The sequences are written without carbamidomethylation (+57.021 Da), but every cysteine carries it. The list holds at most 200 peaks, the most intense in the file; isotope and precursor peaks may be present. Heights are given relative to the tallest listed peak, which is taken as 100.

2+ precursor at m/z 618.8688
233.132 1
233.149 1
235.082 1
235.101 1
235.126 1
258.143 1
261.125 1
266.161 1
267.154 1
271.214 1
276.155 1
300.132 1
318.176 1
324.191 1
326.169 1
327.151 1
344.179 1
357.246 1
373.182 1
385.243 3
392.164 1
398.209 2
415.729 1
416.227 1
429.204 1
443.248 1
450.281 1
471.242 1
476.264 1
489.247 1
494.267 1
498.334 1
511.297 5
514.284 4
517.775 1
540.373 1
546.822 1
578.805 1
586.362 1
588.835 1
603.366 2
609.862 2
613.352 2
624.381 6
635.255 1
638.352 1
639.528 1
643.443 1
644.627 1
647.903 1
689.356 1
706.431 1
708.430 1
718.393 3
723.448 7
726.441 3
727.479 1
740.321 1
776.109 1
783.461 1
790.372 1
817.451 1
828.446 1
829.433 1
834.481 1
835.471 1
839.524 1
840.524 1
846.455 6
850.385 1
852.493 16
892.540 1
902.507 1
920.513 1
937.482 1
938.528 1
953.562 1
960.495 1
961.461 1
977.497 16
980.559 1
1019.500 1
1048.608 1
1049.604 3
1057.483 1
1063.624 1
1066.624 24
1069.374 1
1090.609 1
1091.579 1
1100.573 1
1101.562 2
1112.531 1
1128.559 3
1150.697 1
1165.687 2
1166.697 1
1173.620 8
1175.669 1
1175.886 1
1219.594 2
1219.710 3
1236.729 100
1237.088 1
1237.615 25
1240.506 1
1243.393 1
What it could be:
1. AVK[hydroxyisobutyryl]EVLLNHK, fairly confident
Mods: hydroxyisobutyrylation on K3 | Theoretical neutral mass: 1235.7238 Da | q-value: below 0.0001 | Taxon: Mus musculus | Order taken from the database: none
Interpreted peaks: y3 at 398.209, y4 at 511.297, y5 at 624.381, y6 at 723.448, y7 at 852.493, y8 at 1066.624, y9 at 1165.687, b3 at 385.243, b4 at 514.284, b5 at 613.352, b6 at 726.441, b7 at 839.524, b8 at 953.562, b9 at 1090.609, y2-H2O at 266.161, y4-NH3 at 494.267, y6-NH3 at 706.431, y7-H2O at 834.481, y7-NH3 at 835.471, y8-H2O at 1048.608, y8-NH3 at 1049.604, b6-H2O at 708.430, a3 at 357.246, p-H2O++ at 609.862, p at 1236.729, internal-VK[hydroxyisobutyryl]E at 443.248, y9 M+1 at 1166.697

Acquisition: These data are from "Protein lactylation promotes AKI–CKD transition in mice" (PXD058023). Sample origin: Mus musculus. The protease used was trypsin. The peptides were measured on timsTOF Pro. These are deconvoluted peaks, so an ion of higher charge, the precursor included, can appear at its 1+ m/z.